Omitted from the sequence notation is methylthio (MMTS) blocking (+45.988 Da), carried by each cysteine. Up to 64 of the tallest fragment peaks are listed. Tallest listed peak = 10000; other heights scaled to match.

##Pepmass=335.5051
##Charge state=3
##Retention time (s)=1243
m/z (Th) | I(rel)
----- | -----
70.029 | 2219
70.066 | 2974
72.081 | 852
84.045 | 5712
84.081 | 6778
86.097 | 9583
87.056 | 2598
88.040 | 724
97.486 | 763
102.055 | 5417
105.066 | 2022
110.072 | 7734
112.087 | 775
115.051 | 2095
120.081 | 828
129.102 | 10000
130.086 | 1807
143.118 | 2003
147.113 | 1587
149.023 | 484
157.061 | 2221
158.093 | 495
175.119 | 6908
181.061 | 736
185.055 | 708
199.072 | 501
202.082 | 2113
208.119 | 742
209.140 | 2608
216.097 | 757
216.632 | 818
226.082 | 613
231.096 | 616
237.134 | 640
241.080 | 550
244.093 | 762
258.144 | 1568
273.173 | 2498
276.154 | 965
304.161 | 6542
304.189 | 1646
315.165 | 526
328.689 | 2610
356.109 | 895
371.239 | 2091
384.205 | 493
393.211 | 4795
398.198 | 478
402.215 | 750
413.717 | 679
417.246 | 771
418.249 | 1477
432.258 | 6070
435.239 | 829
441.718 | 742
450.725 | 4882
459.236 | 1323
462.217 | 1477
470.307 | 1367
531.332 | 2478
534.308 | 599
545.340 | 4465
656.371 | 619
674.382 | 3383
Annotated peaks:
m/z 84.05: Imm-E-H2O
m/z 84.08: Imm-K-NH3
m/z 86.10: Imm-L/I
m/z 87.06: Imm-N
m/z 102.06: Imm-E
m/z 112.09: Imm-R-NH3
m/z 158.09: y1-NH3
m/z 175.12: y1
m/z 185.06: b2-NH3
m/z 202.08: b2
m/z 208.12: y3-NH3++
m/z 216.10: internal NE-CO
m/z 216.63: y3++
m/z 226.08: internal NE-H2O
m/z 244.09: internal NE
m/z 258.14: internal KE
m/z 273.17: y4++
m/z 304.16: y2
m/z 328.69: y5-H2O++
m/z 393.21: y6-H2O++
m/z 402.22: y6++
m/z 432.26: y3
m/z 450.73: y7-NH3++
m/z 459.24: y7++
m/z 545.34: y4
m/z 656.37: y5-H2O
m/z 674.38: y5
Assignment: SNEELKER (99%)
Chemical formula: C40H69N13O17; Theoretical neutral mass: 1003.4934 Da; Share of listed intensity explained: 58%; Cleavages seen: 7 of 7; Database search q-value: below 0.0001; Protein match: Tryptophan permease (TAT2, P38967); Precursor neutral mass: 1003.493 Da

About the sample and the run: Biological source: Saccharomyces cerevisiae. The sample was digested using trypsin. The instrument used was Q Exactive.